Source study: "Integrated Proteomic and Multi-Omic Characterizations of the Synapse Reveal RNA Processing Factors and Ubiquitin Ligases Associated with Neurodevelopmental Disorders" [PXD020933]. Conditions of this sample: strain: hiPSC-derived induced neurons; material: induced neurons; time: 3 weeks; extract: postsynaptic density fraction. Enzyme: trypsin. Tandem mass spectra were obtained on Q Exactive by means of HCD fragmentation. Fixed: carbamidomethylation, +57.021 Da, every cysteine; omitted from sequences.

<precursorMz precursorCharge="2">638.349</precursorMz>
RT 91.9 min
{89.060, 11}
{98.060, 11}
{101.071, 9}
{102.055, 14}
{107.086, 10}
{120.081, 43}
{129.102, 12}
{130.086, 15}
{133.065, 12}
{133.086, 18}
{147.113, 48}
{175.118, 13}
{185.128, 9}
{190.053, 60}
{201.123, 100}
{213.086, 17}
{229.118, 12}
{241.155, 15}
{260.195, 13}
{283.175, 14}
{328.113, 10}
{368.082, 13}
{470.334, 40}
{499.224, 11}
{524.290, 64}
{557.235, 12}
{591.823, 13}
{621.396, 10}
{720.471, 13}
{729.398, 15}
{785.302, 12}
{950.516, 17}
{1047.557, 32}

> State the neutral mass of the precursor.
Mass (neutral) 1274.683 Da, computed as (m/z − 1.00728) × 2.

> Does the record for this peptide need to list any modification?
None.

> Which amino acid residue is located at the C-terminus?
Lysine (K)

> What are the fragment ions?
ion	m/z
immonium F	120.081
y1-H2O	129.102
y1-NH3	130.086
y1	147.113
a2	201.123
internal PD	213.086
b2	229.118
y2	260.195
internal PDD	328.113
y9 2+	524.290
y5	621.396
y6	720.471
y8	950.516

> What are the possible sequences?
* DLPDDVLTFIK (confidence 99%)

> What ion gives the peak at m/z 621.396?
The annotation at m/z 621.396 is y5, which stands for the last 5 residues (LTFIK), charge 1+.

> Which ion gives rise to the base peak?
Ion a2 is the peak at m/z 201.123: the first 2 residues (DL), charge 1+, minus CO.